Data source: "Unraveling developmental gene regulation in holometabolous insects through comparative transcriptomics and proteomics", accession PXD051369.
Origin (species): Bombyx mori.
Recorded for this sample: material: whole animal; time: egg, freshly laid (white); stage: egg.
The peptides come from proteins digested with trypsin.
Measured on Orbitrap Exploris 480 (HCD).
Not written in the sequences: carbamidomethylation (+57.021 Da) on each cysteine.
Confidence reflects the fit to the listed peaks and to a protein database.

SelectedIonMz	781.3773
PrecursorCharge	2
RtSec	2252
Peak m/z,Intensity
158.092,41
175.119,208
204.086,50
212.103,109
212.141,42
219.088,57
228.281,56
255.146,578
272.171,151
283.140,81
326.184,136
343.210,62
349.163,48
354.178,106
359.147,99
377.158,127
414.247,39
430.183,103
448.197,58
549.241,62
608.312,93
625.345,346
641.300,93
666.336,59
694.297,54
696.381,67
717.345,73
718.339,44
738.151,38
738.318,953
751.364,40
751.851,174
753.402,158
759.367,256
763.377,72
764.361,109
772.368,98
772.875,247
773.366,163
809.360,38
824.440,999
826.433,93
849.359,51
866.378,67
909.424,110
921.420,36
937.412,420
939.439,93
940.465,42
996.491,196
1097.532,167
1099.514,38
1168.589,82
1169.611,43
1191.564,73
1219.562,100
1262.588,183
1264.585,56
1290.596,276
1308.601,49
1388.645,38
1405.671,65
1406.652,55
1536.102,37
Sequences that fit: unidentified
Neutral mass: 1560.740 Da